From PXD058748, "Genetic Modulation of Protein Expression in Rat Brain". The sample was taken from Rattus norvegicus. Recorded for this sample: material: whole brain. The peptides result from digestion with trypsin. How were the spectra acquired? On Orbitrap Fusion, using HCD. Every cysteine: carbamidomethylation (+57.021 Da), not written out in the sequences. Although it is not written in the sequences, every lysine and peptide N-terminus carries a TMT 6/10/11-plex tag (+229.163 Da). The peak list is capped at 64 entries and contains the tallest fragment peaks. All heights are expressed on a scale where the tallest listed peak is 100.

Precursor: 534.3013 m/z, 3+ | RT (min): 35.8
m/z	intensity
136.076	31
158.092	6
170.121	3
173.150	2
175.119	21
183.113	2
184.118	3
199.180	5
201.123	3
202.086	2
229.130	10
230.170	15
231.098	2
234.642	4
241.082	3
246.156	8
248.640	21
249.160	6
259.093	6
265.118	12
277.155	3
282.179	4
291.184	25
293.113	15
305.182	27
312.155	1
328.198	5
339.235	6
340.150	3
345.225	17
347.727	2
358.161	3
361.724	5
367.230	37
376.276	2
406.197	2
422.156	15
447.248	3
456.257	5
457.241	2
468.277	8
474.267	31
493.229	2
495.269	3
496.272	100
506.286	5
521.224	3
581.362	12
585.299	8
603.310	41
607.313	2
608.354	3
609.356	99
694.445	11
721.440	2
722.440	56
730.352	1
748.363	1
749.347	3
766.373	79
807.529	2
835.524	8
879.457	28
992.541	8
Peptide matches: {"HELLIYEEVAR": "99%"}
Modified residues: only the fixed ones
Calculated monoisotopic mass: 1599.8823 Da
Precursor mass error: -0.2 ppm
Intensity explained: 91%
Bonds covered: 10 of 10
From protein: MAGUK p55 subfamily member 2 (Mpp2, D3ZAA9)
Residues: 334-344
Taxon: Rattus norvegicus
Residues the ladder does not order: none
Identified fragments: y1 +R at 175.119, y2 +A at 246.156, y3 +V at 345.225, y4 +E at 474.267, y5 +E at 603.310, y6 +Y at 766.373, y7 +I at 879.457, y8 +L at 992.541, b1 +H at 367.230, b1 2+ at 184.118, b2 +E at 496.272, b2 2+ at 248.640, b3 +L at 609.356, b3 2+ at 305.182, b4 +L at 722.440, b4 2+ at 361.724, b5 +I at 835.524, y1-NH3 at 158.092, y2-NH3 at 229.130, y3-NH3 at 328.198, y4-H2O at 456.257, y4-NH3 at 457.241, y5-H2O at 585.299, y6-H2O at 748.363, y6-NH3 at 749.347, a1 at 339.235, a2 at 468.277, a3 at 581.362, a4 at 694.445, a5 at 807.529, EE-CO internal at 231.098, EE-H2O internal at 241.082, IY-CO internal at 249.160, EE internal at 259.093, YE-CO internal at 265.118, IY internal at 277.155, YE internal at 293.113, EEV-H2O internal at 340.150, EEV internal at 358.161, IYE internal at 406.197, YEE internal at 422.156, YEEV internal at 521.224, Y immonium at 136.076, whole tag at 230.170